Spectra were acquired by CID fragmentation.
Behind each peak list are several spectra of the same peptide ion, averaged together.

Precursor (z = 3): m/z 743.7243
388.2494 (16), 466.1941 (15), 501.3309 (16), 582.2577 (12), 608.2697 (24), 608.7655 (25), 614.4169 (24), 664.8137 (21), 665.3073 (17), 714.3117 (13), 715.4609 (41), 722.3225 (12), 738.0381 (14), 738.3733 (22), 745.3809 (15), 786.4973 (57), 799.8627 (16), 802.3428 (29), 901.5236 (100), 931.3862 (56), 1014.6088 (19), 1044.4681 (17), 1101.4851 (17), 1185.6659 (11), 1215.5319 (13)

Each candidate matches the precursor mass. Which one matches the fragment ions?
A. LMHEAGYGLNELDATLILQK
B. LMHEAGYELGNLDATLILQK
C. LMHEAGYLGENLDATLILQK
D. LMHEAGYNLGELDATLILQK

Candidate B. Per candidate, the matched b and y ions number 13 for A, 18 for B, 14 for C and 13 for D.

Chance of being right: 0.99
Ion assignments: y3+ 388.2494, b8++ 466.1941, y4+ 501.3309, b5+ 582.2577, b11++ 608.2697, b11++ isotope 608.7655, y5+ 614.4169, b12++ 664.8137, b12++ isotope 665.3073, y6+ 715.4609, b13++ 722.3225, precursor-NH3+++ 738.0381, precursor-NH3+++ isotope 738.3733, y7+ 786.4973, b7+ 802.3428, y8+ 901.5236, b8+ 931.3862, y9+ 1014.6088, b9+ 1044.4681, b10+ 1101.4851, y11+ 1185.6659, b11+ 1215.5319